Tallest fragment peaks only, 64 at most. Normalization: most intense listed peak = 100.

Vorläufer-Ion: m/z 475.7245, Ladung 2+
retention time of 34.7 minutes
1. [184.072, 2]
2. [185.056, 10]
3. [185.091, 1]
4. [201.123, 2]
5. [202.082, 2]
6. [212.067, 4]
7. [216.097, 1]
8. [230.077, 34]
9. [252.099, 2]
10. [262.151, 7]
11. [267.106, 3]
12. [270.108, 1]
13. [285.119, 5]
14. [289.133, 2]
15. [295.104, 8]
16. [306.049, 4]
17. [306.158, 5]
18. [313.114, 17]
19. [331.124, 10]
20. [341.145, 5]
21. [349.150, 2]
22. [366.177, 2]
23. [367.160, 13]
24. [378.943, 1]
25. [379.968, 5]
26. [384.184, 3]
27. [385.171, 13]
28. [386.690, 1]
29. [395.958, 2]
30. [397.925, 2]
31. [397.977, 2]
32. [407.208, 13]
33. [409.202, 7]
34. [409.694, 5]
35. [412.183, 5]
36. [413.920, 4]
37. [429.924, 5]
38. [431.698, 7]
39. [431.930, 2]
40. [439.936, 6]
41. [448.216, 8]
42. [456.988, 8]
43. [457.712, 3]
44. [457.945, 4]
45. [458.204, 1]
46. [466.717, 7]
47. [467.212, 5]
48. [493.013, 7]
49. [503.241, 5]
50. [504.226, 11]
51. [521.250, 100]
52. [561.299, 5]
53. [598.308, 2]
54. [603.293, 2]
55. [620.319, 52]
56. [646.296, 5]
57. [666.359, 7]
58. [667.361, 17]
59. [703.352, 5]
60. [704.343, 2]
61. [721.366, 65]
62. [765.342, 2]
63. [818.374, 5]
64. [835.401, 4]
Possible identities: {"N(deam)NTVNTMR": "95%"}
Molecular formula: C36H63N13O15S
Error: +6.0 ppm
Share of listed intensity explained: 65%
Residues whose order the peaks leave open: M7-R8
Fragment ions:
y4 521.250
y6 721.366
y5 620.319
b2 230.077
b3-H2O 313.114
y3 407.208
y4-NH3 504.226
b3 331.124
y7-H2O²⁺ 409.202
p-H2O²⁺ 466.717
y7-NH3²⁺ 409.694
p-NH3²⁺ 467.212
y4-H2O 503.241
y2 306.158
y6-H2O 703.352
b4-H2O 412.183
y7 835.401
b2-H2O 212.067
y2-NH3 289.133
y6-NH3 704.343
internal-TV 201.123
a2 202.082
y5-NH3 603.293
internal-NT 216.097

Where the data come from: organism=Homo sapiens. Sample conditions: run type: fraction series; material: cell lysate tryptic digest; method: 2D SCX-RP UHPLC-MS/MS, long gradients; fraction: SCX 5 mM salt step. The digest was prepared with trypsin. The peptide ions were fragmented by HCD.